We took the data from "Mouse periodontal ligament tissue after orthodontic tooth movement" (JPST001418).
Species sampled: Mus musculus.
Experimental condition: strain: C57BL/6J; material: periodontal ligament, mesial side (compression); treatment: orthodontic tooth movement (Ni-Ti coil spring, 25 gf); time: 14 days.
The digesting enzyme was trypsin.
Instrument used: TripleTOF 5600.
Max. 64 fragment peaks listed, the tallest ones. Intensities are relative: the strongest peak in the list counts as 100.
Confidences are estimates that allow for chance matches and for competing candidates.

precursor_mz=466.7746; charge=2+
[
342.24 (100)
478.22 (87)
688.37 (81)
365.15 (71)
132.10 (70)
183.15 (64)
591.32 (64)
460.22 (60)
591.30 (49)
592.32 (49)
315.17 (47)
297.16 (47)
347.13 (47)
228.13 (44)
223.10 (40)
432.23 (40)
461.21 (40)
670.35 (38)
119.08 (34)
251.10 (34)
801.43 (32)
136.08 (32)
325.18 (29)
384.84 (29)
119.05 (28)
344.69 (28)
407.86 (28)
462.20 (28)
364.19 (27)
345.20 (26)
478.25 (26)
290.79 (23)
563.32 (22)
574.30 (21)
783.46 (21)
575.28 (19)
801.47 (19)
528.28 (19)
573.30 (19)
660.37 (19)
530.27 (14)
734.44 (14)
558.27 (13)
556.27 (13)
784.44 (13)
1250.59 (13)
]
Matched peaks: 342.24: y(3), 478.22: b(4), 688.37: b(6), 365.15: int. NSY, 132.10: y(1), 591.32: b(5), 460.22: b(4)-H2O, 315.17: b(3), 297.16: b(3)-H2O, 228.13: b(2), 461.21: b(4)-NH3, 670.35: b(6)-H2O, 136.08: imm Y, 563.32: a(5), 573.30: b(5)-H2O
Candidates, best first:
1. INSYIPIL [very strong]
Chemical formula: C45H73N9O12
Mass error: -3.5 ppm
Matched intensity: 49%
Observed mass: 931.535 Da
Order not fixed by the main ion series: I1-N2